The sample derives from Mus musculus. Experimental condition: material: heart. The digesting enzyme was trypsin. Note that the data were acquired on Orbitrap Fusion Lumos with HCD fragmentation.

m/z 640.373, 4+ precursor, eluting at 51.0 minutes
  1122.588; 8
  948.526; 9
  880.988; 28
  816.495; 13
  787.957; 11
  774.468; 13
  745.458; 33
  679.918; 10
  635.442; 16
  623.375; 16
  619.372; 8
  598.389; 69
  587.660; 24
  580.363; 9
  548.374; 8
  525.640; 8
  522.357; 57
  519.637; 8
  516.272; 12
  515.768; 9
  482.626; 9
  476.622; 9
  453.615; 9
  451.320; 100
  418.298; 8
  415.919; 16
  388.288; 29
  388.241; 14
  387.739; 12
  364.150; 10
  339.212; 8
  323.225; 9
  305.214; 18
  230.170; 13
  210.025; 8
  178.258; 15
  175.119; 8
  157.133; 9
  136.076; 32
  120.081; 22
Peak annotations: 451.32 y1 +K[TMTpro]; 522.36 y2 +A; 635.44 y3 +L; 418.30 b1 +[TMTpro]-L; 623.38 b5++; 415.92 b5+++; 679.92 b6++ +L; 453.62 b6+++; 482.63 b7+++ +S; 787.96 b8++ +E; 525.64 b8+++; 880.99 b10++ +EG; 587.66 b10+++; 136.08 imm(Y); 305.21 intact tag
Sequences that fit: {"[TMTpro]-LHK[TMTpro]EELSEEGYLAK[TMTpro]": 0.99}
Molecular formula: C97[13C]21H191N21[15N]6O34
Explained intensity: 50%
Protein match: DNA (cytosine-5)-methyltransferase 1 (Dnmt1, P13864)
Protein positions: 68-81
Species: Mus musculus
Observed mass: 2557.463 Da